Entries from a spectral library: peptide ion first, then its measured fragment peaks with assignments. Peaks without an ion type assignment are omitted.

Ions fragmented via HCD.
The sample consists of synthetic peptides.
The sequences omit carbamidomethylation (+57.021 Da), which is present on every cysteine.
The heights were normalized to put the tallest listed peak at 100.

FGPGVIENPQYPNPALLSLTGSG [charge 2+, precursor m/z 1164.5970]
321.14	15	y(4)
415.25	5	int(LSLT)
434.22	17	y(5)
458.24	15	b(5)
503.25	9	y(6)-H2O
521.26	49	y(6)
571.32	14	b(6)
606.36	5	int(PNPALL)
634.34	29	y(7)
700.37	22	b(7)
747.43	11	y(8)
797.38	26	b(8)-NH3
814.41	54	b(8)
915.51	23	y(10)
1039.52	28	b(10)
1108.60	8	y(12)-H2O
1109.59	6	y(12)-NH3
1126.61	63	y(12)
1155.59	68	parent-H2O 2+
1185.55	11	b(11)-NH3
1202.59	100	b(11)
1289.67	14	y(13)
1413.68	33	b(13)
1514.78	38	y(15)
1581.77	15	b(15)
1628.83	9	y(16)
1694.85	26	b(16)
1807.94	37	b(17)
Conf.: 98%